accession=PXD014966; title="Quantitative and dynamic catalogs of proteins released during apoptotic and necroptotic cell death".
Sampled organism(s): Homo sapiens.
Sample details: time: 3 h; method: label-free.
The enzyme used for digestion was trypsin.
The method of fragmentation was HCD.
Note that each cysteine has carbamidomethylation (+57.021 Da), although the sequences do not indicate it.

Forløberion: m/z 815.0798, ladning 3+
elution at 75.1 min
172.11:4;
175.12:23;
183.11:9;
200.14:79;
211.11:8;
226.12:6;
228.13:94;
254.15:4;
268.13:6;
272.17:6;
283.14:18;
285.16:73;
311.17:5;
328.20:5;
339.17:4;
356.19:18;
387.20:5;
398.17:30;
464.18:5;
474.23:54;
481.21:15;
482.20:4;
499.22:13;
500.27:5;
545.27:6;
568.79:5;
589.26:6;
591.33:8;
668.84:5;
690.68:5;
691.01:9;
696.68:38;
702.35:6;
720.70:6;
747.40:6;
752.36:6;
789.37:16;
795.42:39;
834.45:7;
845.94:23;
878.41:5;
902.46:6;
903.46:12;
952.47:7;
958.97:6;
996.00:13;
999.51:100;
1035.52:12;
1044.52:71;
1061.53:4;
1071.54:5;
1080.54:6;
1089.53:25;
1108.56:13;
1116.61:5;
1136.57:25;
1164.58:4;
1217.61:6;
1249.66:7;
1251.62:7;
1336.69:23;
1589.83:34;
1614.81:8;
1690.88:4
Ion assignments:
ion	m/z
y1	175.12
a2	200.14
b2-17	211.11
internal-GAP	226.12
b2	228.13
internal-PGV	254.15
b3-17	268.13
internal-PGQ	283.14
b3	285.16
a4	328.20
b4-17	339.17
b4	356.19
y3	387.20
internal-PGQD	398.17
y4	474.23
internal-PGQDT	499.22
y10(2+)	568.79
y5	589.26
internal-PGVSLH	591.33
y12(2+)	668.84
y6	702.35
y7	789.37
y15(2+)	795.42
y16(2+)	845.94
y8	902.46
y17(2+)	903.46
y18-17(2+)	958.97
y19(2+)	996.00
y9	999.51
y20-18(2+)	1035.52
y20(2+)	1044.52
y21-17(2+)	1071.54
b12-18	1089.53
y22(2+)	1108.56
y10	1136.57
y11	1249.66
y12	1336.69
y15	1589.83
y16	1690.88
Shortlist:
1. NIGAPGQDTPGVSLHPLSLDSPDR | very strong
Elemental formula: C104H167N31O37
Monoisotopic mass: 2442.2139 Da
Precursor mass error: +1.5 ppm
Protein match: Rho guanine nucleotide exchange factor 1 (ARHGEF1, Q92888)
Position in protein: 313-336
Taxon: Homo sapiens
Observed mass: 2442.218 Da
Order taken from the database: N1-I2, G6-Q7, P10-V12, P22-D23